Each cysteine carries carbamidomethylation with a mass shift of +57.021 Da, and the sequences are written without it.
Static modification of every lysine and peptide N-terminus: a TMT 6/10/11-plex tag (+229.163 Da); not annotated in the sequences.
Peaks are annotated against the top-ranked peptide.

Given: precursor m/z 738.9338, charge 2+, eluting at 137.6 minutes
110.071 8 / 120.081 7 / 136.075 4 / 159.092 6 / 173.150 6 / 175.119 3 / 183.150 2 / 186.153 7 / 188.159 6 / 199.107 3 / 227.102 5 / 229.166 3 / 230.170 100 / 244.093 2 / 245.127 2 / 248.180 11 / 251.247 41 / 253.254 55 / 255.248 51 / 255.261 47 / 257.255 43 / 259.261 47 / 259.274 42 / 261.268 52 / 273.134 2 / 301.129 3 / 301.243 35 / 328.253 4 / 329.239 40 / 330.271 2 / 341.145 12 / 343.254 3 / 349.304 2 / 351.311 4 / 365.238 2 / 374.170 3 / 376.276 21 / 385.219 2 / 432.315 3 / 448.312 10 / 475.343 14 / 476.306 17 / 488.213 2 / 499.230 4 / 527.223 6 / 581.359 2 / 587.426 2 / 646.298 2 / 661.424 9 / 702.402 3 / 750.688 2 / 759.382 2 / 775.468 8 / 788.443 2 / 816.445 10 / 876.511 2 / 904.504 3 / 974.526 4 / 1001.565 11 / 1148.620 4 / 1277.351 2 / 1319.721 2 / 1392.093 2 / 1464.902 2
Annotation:
immonium F	120.081
immonium W	159.092
tag ion	230.170
a1	301.243
b1	329.239
internal PEN	341.145
internal FPE	374.170
y1	376.276
a2	448.312
y2	475.343
b2	476.306
internal FPEN	488.213
internal PENW	527.223
y3	661.424
b4	702.402
y4	775.468
b5	816.445
y5	904.504
y6	1001.565
y7	1148.620
Ranked matches: {"VFPENWVK": "99%"}
Calculated monoisotopic mass: 1475.8542 Da | Residues the ladder does not order: none

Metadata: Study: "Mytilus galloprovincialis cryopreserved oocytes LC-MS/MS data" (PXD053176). The sample derives from Mytilus galloprovincialis. The sample: material: oocytes; multiplexed conditions: seawater control, DMSO 1.5 M, ethylene glycol 1.5 M, each cryoprotectant with flash freezing or monitored slow freezing; fraction: 7. Protease: trypsin. The instrument was LTQ Orbitrap Elite.